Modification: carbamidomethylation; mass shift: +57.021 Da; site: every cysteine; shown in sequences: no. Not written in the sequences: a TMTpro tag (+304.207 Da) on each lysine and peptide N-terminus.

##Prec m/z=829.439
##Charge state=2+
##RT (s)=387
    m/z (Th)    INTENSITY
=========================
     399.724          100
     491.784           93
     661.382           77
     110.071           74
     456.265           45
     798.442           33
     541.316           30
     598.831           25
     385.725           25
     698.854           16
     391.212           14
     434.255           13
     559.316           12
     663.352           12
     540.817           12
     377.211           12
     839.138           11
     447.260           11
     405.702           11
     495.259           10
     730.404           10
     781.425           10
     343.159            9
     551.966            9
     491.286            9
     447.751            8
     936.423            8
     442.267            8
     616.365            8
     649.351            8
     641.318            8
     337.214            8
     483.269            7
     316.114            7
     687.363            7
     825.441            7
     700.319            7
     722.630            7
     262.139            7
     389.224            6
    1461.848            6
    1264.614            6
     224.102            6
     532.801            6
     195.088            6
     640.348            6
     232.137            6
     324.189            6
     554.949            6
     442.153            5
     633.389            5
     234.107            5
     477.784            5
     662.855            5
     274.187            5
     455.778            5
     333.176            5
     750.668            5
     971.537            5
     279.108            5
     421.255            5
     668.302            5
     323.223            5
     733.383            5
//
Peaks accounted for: 262.139 [y3 +SGV]; 333.176 [y4 +A]; 434.255 [b1 +E]; 661.382 [b3 +LN]; 798.442 [b4 +H]; 491.784 [b6^2 +LA]; 541.316 [b7^2 +V]; 598.831 [b8^2 +D]; 663.352 [b9^2 +E]; 483.269 [b6-NH3^2]; 532.801 [b7-NH3^2]; 733.383 [b11-H2O^2]; 633.389 [a3]; 316.114 [internal DEA]; 421.255 [internal HLAV]; 110.071 [imm H]
Putative peptide: ELNHLAVDEASGV, very strong
Mods: only the fixed ones; Formula: C65[13C]7H117N17[15N]2O25; Calculated mass: 1656.8644 Da; Explained intensity: 44%; Bond coverage: 8 of 12; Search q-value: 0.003; Protein match: Plexin-B2 (PLXNB2, O15031); Position in protein: 33-45; Protein's organism: Homo sapiens

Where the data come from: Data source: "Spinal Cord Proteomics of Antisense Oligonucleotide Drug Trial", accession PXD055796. Organism of origin: Homo sapiens. Recorded for this sample: run type: fraction series; material: spinal cord tissue; extract: high-pH reversed-phase peptide fraction; fraction: 43. Proteins were cut into peptides with trypsin. Data were collected with HCD fragmentation on Orbitrap Astral.